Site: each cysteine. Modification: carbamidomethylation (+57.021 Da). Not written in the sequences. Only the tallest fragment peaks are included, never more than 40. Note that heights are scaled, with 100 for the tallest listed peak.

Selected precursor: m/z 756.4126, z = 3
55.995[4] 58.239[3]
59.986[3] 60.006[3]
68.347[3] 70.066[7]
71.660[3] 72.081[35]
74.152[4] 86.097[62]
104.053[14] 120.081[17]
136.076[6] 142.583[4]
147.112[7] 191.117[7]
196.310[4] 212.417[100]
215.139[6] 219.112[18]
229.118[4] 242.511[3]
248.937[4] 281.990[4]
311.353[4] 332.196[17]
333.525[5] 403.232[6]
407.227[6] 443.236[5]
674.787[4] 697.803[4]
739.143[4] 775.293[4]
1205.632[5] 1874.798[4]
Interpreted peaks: y1 +K (147.11), b2 +FA (219.11), b3 +L (332.20), b4 +A (403.23), a2 (191.12), internal-LT (215.14), immonium P (70.07), immonium V (72.08), immonium L/I (86.10), immonium F (120.08)
What it could be:
* FALAGALGCAVTHGALTPVDVVK (60%)
Precursor neutral mass: 2266.216 Da

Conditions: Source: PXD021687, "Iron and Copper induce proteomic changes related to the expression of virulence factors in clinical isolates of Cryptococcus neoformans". The sample comes from Cryptococcus neoformans VNI. Experimental condition: strain: clinical isolate 2807 (VNI); material: cytoplasmic protein extract of yeast cells; medium: minimal medium. The peptides result from digestion with trypsin. The experiment used Q Exactive HF as its mass spectrometer.